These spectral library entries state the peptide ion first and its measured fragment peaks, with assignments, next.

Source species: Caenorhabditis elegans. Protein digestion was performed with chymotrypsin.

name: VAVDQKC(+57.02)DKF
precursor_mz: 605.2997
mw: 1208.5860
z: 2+
mz: [110.071,120.081,129.102,136.076,143.118,156.077,166.086,171.113,182.081,215.103,226.119,240.135,244.093,286.140,294.182,343.162,404.161,515.194,532.220,569.242,631.288,642.302,643.290,647.249,660.315,697.336,746.318,775.343,807.386,808.373,817.355,825.397,874.413,892.421,922.415,940.424,945.452,1039.495,1062.531,1110.531]
int: [0.116,0.122,0.849,0.097,0.760,0.071,0.108,1.000,0.114,0.091,0.086,0.167,0.194,0.092,0.119,0.124,0.215,0.122,0.167,0.288,0.076,0.069,0.152,0.191,0.129,0.286,0.152,0.293,0.189,0.197,0.070,0.207,0.117,0.104,0.124,0.777,0.092,0.540,0.076,0.340]
ion: [null,"imm(F)",null,null,"a2",null,"y1","b2",null,"int(VD)",null,null,"int(DQ)","int(AVD)","y2","int(VDQ)","int(KC(+57.02)D)",null,"int(DQKC(+57.02))","y4",null,null,null,null,null,"y5",null,null,"y6-H2O","y6-NH3",null,"y6",null,null,"y7-H2O","y7",null,"y8",null,"y9"]
P(correct): 0.99